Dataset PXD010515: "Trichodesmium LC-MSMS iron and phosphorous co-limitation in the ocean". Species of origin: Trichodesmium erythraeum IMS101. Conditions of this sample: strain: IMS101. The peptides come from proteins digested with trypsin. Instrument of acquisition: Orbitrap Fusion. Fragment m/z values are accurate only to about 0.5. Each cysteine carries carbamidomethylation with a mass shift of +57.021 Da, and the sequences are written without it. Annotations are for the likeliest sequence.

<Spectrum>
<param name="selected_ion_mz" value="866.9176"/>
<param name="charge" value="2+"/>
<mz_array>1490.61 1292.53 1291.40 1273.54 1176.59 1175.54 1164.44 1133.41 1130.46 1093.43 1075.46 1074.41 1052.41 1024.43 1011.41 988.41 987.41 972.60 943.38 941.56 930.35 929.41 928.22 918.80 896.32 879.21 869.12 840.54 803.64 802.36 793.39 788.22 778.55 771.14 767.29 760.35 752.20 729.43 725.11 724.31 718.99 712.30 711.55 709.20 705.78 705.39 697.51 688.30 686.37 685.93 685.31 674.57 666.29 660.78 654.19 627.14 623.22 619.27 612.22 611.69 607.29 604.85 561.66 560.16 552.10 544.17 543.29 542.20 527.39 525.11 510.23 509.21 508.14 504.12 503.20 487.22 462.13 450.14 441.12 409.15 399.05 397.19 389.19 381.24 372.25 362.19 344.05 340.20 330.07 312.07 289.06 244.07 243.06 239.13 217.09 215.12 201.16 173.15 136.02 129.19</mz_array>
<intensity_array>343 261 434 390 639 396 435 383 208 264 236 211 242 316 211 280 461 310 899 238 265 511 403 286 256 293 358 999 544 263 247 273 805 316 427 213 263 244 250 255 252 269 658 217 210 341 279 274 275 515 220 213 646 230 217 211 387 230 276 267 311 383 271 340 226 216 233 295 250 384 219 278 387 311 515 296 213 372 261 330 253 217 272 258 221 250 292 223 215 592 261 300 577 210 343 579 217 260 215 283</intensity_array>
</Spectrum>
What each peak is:
* 136.02 = immonium Y
* 215.12 = a2
* 243.06 = b2
* 312.07 = b3-H2O
* 330.07 = b3
* 389.19 = y3
* 503.20 = y4
* 666.29 = y5
* 767.29 = y6
* 930.35 = y7
* 987.41 = y8
* 988.41 = y8 iso1
* 1074.41 = y9
* 1175.54 = y10
* 1490.61 = y13
Possible sequences:
* LESLDTSGYTYNELK, probability 99%
Modifications: none; Molecular formula: C76H117N17O29; Mass error: +0.2 ppm; Explained intensity: 18%; Source protein: Putative signal transduction protein with Nacht domain (Tery_2632, Q111J7); Measured neutral mass: 1731.821 Da; Order not fixed by the main ion series: L1-E2, L4-D5, E13-K15